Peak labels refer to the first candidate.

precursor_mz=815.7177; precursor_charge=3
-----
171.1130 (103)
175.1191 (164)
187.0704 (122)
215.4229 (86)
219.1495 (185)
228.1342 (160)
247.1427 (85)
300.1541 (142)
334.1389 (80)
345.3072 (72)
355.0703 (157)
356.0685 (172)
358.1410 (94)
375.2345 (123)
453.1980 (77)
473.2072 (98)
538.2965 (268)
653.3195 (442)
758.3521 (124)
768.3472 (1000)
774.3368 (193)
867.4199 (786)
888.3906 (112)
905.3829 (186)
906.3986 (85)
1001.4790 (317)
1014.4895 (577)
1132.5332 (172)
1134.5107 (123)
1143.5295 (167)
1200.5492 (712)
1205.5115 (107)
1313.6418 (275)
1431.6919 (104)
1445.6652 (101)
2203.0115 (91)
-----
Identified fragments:
175.1191  y(1)+
375.2345  y(3)+
538.2965  y(4)+
653.3195  y(5)+
768.3472  y(6)+
867.4199  y(7)+
1014.4895  y(8)+
1143.5295  y(9)+
1200.5492  y(10)+
1313.6418  y(11)+
228.1342  b(3)+
888.3906  b(9)+
1001.4790  b(10)+
1132.5332  b(11)+
171.1130  internal GL
187.0704  internal GE
219.1495  internal FV-CO
247.1427  internal FV
300.1541  internal LGE
334.1389  internal GEF
358.1410  internal PME
Top hit: AGVPMEVM[Oxidation]GLMLGEFVDDYTVR
Match confidence: 55%
Could also be: AGVPM[Oxidation]EVMGLMLGEFVDDYTVR 45%
Protein's organism: Cricetulus griseus | Measured neutral mass: 2444.131 Da

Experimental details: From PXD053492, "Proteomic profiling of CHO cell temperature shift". Biological source: Cricetulus griseus. Sample conditions: strain: CHO-K1 (monoclonal antibody producing); material: cells; medium: SFM-II; treatment: temperature shift to 31 °C. The protease here was trypsin. For these measurements the instrument was Orbitrap Eclipse and fragmentation was done by HCD.